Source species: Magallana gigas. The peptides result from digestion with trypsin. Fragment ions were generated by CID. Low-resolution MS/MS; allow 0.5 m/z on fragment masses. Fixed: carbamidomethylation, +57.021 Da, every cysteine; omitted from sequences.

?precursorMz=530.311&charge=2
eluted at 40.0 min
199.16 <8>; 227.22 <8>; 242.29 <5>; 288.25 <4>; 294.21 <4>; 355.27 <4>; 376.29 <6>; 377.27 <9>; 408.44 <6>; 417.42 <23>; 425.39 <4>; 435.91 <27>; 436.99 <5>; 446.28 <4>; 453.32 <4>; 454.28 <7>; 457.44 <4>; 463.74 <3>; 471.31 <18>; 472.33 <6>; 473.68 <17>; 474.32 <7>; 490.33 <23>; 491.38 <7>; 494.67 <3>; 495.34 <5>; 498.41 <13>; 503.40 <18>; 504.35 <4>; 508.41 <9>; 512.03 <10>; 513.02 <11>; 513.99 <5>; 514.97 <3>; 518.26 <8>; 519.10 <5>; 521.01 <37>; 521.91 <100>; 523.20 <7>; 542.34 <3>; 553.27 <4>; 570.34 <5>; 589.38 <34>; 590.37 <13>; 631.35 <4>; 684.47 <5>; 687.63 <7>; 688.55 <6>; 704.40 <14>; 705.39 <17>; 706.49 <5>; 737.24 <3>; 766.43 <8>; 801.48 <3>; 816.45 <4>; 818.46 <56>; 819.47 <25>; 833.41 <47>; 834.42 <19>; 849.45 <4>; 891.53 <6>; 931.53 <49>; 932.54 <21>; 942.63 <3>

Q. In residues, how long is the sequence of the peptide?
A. Peptide length = 9 residues.

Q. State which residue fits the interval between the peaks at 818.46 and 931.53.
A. The residue matching the gap of 113.07 is leucine or isoleucine (L/I), residue mass 113.08.

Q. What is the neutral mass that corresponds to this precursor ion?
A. It is 1058.607 Da, since (m/z − 1.00728) × 2 gives that value.

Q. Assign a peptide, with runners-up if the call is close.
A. KLNDVLTTR
Conf.: very high, 99%

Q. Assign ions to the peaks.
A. 377.27: y3 +TTR, 490.33: y4 +L, 589.38: y5 +V, 704.40: y6 +D, 818.46: y7 +N, 931.53: y8 +L, 242.29: b2 +KL, 471.31: b4 +ND, 570.34: b5 +V, 801.48: y7-NH3, 453.32: b4-H2O, 454.28: b4-NH3, 553.27: b5-NH3, 766.43: b7-H2O, 542.34: a5, 521.01: precursor-H2O^2, 491.38: y4 13C, 590.37: y5 13C, 819.47: y7 13C, 932.54: y8 13C

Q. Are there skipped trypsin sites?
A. After K1; 1 in total.

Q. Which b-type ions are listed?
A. b2, b4 and b5.

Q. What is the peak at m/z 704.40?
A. m/z 704.40 is y6: the last 6 residues (DVLTTR), charge 1+.